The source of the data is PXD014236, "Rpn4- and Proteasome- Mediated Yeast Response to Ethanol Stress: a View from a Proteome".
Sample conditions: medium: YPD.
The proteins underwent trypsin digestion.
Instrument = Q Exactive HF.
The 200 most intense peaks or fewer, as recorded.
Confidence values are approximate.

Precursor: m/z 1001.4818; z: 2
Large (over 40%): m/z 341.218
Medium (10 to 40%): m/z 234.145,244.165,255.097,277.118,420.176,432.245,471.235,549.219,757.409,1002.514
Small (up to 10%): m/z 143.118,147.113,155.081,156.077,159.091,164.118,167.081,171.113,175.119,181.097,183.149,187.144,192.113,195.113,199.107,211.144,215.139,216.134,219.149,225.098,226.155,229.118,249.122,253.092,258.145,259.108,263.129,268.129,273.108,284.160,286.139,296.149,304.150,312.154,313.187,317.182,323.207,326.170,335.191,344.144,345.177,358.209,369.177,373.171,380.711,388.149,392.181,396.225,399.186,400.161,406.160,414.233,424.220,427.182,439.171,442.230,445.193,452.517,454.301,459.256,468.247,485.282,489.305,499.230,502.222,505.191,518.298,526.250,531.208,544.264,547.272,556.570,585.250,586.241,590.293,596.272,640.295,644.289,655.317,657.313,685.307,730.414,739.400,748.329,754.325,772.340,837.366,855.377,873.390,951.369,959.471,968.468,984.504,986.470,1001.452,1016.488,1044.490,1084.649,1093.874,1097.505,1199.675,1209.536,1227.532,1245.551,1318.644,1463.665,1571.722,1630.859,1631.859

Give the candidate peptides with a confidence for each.
VFDHWSTLGSDPLDPTSK
Match probability: 99%

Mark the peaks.
y1 (147.113); imm W (159.091); y2-H2O (216.134); a2 (219.149); y2 (234.145); int(LGS) (258.145); int(PTS-H2O) (268.129); int(PTS) (286.139); y3-H2O (317.182); int(DPL) (326.170); y3 (335.191); int(LGSD) (373.171); int(FDH) (400.161); y4-H2O (414.233); y4 (432.245); int(DHW) (439.171); y9-H2O++ (471.235); b4 (499.230); y5 (547.272); int(FDHW) (586.241); a5 (657.313); b5 (685.307); y7-H2O (739.400); b6-H2O (754.325); y7 (757.409); b6 (772.340); b7-H2O (855.377); b7 (873.390); y9 (959.471); b8-H2O (968.468); b8 (986.470); y10 (1016.488); b11-H2O (1227.532); b11 (1245.551)